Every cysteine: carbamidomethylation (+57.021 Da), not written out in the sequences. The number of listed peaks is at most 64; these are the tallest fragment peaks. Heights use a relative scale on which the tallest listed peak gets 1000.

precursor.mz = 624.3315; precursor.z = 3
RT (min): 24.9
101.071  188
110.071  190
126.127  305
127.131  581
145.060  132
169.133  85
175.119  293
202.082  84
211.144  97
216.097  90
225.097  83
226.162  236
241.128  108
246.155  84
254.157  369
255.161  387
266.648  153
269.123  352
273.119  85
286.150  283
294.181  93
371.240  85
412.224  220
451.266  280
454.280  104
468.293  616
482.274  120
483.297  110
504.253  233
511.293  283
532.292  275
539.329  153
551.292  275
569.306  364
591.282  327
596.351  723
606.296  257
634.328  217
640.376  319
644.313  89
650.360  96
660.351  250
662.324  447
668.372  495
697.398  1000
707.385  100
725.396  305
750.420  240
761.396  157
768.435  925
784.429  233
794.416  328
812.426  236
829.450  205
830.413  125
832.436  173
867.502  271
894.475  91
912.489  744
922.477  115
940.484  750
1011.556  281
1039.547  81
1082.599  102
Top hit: ERPVSVGSQVATGAPLM(ox)R (prob. 0.99)
PTMs: oxidation on M17
Theoretical neutral mass: 1869.9731 Da
Matched intensity: 65%
Cleavages seen: 12 of 17
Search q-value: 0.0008
Source protein: biotin carboxylase (KCV87_34620, A0AA45R489)
Protein positions: 636-653
Species: Actinosynnema pretiosum
Fragment annotation: 697.398 a7 | 768.435 y8-CH4SO | 940.484 b9 | 912.489 a9 | 596.351 y6-CH4SO | 468.293 y4-CH4SO | 668.372 b6 | 569.306 b5 | 269.123 b2-NH3 | 794.416 b8-H2O | 640.376 a6 | 725.396 b7 | 175.119 y1 | 286.150 b2 | 1011.556 a10 | 532.292 y4 | 551.292 b5-H2O | 867.502 y9-CH4SO | 660.351 y6 | 812.426 b8 | 784.429 a8 | 101.071 Imm-Q | 832.436 y8 | 761.396 y7 | 539.329 y5-CH4SO | 266.648 y4++ | 482.274 b4 | 922.477 b9-H2O | 454.280 a4 | 1082.599 y11-CH4SO | 707.385 b7-H2O | 650.360 b6-H2O | 273.119 int GSQ | 371.240 y3-CH4SO | 1039.547 b10

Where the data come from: Sample origin: Actinosynnema pretiosum. The study asks which proteins of the ansamitocin P-3 (AP-3) producer Actinosynnema pretiosum bind its own product. Cell lysates were photo-crosslinked with an AP-3-derived diazirine-alkyne probe (QG-YNE) or a control probe lacking AP-3 (dead-YNE), enriched on streptavidin, and compared by TMT 2-plex in three assays with different UV exposure times. The sample: strain: ATCC 31280; material: mycelium cell lysate; genotype: wild type; extract: photoaffinity probe pull-down, streptavidin enrichment; tmt mix: dead-YNE control probe (126) and QG-YNE AP-3 probe (127). The peptides result from digestion with trypsin. Fragmentation by HCD; spectra measured on Orbitrap Fusion Lumos.